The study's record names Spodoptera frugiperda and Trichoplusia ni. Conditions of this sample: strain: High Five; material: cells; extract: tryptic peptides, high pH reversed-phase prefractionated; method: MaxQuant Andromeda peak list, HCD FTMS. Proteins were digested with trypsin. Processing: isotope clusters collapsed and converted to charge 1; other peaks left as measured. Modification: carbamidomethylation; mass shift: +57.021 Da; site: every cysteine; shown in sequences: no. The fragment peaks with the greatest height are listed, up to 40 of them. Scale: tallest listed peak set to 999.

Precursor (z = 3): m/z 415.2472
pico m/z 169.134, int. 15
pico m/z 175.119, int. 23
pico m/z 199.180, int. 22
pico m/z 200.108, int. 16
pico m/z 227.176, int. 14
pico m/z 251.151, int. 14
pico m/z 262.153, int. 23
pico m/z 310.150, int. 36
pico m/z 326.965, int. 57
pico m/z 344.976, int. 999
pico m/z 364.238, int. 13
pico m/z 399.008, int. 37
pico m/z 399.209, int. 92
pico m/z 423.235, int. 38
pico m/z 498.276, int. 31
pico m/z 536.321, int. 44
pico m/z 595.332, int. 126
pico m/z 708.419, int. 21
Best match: ATHLILPVHSR
Match confidence: very high, 99%
Mods: none; Chemical formula: C56H94N18O14; Mass error: +0.1 ppm; Share of listed intensity explained: 28%; Bonds covered: 8 of 10; Protein match: ATP-dependent RNA helicase DHX30-like (LOC113499703, A0A7E5W767); Position in protein: 573-583; Species: Trichoplusia ni
Annotated peaks:
175.119  y1
200.108  y3^2
262.153  y2
310.150  b3
399.209  y3
423.235  b4
498.276  y4
536.321  b5
595.332  y5
708.419  y6